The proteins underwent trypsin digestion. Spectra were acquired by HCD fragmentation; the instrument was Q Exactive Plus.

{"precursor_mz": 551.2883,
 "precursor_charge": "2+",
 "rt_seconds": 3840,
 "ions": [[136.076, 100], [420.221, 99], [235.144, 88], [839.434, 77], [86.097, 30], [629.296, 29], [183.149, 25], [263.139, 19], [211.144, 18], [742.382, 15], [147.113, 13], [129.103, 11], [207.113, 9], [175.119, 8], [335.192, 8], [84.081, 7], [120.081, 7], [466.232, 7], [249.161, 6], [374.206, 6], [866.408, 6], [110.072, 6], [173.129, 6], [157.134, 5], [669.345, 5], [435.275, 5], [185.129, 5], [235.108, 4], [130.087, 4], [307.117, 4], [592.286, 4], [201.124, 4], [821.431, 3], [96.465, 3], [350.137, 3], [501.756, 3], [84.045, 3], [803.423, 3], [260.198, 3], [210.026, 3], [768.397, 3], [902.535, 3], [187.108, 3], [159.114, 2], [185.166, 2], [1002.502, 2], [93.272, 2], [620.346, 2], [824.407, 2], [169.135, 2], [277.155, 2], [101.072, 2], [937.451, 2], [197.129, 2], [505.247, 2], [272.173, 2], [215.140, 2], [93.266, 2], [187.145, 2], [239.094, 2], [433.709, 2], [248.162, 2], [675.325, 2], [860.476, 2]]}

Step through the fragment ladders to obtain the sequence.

The precursor appears at m/z 551.2883 with charge 2+; its neutral mass is 1100.562 Da.

Here is the y series, read from the C-terminus and starting from water plus a proton (19.018):
y1 147.113: +128.095 = K
y2 248.162: +101.049 = T
y3 335.192: +87.030 = S
y4 466.232: +131.040 = M
y5 629.296: +163.064 = Y
y6 742.382: +113.086 = L/I
y7 839.434: +97.052 = P
y8 1002.502: +163.068 = Y
Remaining mass between the last y ion and MH+: 99.07 = V

So the match is VYPLYMSTK, and its mass works out to 1100.558 Da. The masses do not tell L from I, so that choice is not read from the ladders.

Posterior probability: 99%
Peak labels:
imm. K-NH3: 84.08
imm. L/I: 86.10
y1-H2O: 129.10
y1-NH3: 130.09
imm. Y: 136.08
y1: 147.11
int PL-CO: 183.15
int PL: 211.14
a2: 235.14
y2: 248.16
int LY-CO: 249.16
b2: 263.14
int LY: 277.16
y3: 335.19
int YPL: 374.21
y7 2+: 420.22
y4: 466.23
y8 2+: 501.76
int PLYM: 505.25
y5: 629.30
y6: 742.38
y7-H2O: 821.43
y7: 839.43
b8-H2O: 937.45
y8: 1002.50